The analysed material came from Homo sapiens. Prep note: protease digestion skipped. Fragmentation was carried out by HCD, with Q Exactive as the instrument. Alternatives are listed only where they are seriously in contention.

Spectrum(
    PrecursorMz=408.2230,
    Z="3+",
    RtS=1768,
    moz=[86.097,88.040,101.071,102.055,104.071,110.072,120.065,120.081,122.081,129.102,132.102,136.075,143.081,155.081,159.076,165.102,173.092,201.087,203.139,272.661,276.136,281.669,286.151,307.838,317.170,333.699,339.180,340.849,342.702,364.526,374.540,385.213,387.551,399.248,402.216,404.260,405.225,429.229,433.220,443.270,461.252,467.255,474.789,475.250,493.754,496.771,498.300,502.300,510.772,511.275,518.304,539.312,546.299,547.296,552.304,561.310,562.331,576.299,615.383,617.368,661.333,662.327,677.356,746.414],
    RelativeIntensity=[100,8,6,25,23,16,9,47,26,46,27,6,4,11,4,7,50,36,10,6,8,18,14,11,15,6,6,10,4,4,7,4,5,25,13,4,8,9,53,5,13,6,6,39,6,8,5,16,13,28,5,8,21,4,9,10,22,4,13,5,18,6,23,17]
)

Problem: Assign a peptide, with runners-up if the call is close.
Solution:
1. REFLDGTRKT - almost certain

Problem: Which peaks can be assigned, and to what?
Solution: 86.097 is immonium L/I, 433.220 is b3, 120.081 is immonium F, 102.055 is y1-H2O, 677.356 is y6, 562.331 is y5, 546.299 is b4, 281.669 is y5²⁺, 661.333 is b5, 286.151 is b2, 402.216 is precursor-H2O³⁺, 552.304 is b9²⁺, 120.065 is y1, 88.040 is immonium D, 405.225 is a3, 272.661 is y5-H2O²⁺, 339.180 is y6²⁺, 443.270 is internal GTRK, 404.260 is y3

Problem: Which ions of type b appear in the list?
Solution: b2, b3, b4, b5 and b9.

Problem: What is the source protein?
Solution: Protein PML (PML, P29590), residues 175 to 184.